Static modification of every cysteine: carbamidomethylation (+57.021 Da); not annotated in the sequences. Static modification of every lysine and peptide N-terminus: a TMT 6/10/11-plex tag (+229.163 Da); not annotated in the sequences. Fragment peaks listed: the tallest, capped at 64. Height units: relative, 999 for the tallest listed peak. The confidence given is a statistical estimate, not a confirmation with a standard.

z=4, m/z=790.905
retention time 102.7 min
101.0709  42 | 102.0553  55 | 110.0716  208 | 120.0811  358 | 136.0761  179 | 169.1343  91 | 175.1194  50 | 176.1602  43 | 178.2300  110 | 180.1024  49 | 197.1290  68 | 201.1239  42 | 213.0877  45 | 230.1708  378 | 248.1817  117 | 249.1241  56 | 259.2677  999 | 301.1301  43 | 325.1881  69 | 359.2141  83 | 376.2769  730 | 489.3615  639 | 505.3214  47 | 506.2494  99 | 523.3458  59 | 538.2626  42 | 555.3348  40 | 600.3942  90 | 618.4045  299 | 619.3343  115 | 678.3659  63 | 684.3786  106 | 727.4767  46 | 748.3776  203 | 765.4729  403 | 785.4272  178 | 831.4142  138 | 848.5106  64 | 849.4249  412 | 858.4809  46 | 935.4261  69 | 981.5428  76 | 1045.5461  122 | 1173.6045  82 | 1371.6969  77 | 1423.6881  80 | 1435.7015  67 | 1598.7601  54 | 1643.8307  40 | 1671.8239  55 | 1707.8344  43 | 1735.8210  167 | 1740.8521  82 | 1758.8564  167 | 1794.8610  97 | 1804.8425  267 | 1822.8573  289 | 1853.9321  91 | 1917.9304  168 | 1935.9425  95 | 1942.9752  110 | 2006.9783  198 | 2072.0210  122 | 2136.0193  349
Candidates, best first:
1. EM[Oxidation]IETPVQFDYHSIAELM[Oxidation]FELK (prob. 99%)
Elemental formula: C138[13C]8H224N28[15N]2O43S2 | Theoretical neutral mass: 3159.5914 Da | Protein: Protein-glutamine gamma-glutamyltransferase (tgl, P40746) | Position in protein: 29-50 | Organism: Bacillus subtilis | Residues whose order the peaks leave open: P6-V7, F9-D10, L17-M18
Fragment matches: 101.0709 [Imm-Q], 102.0553 [Imm-E], 110.0716 [Imm-H], 120.0811 [Imm-F], 136.0761 [Imm-Y], 169.1343 [internal PV-CO], 197.1290 [internal PV], 201.1239 [internal SI], 230.1708 [tag ion], 301.1301 [internal YH], 325.1881 [internal PVQ], 359.2141 [b1], 376.2769 [y1], 489.3615 [y2], 506.2494 [b2], 555.3348 [b3-CH4SO], 600.3942 [y3-H2O], 618.4045 [y3], 619.3343 [b3], 684.3786 [b4-CH4SO], 748.3776 [b4], 765.4729 [y4], 785.4272 [b5-CH4SO], 831.4142 [b5-H2O], 848.5106 [y5-CH4SO], 849.4249 [b5], 981.5428 [b7-CH4SO], 1045.5461 [b7], 1173.6045 [b8], 1371.6969 [b10-CH4SO], 1435.7015 [b10], 1598.7601 [b11], 1671.8239 [b12-CH4SO], 1707.8344 [a12], 1735.8210 [b12], 1758.8564 [b13-CH4SO], 1794.8610 [a13], 1804.8425 [b13-H2O], 1822.8573 [b13], 1917.9304 [b14-H2O], 1935.9425 [b14], 1942.9752 [b15-CH4SO], 2006.9783 [b15], 2072.0210 [b16-CH4SO], 2136.0193 [b16]

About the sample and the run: Material from Bacillus subtilis PY79 was analysed. The sample: strain: PY79; material: mature spores; extract: high pH reversed-phase peptide fraction; fraction: 4. enzyme=trypsin. The instrument used was Orbitrap Fusion.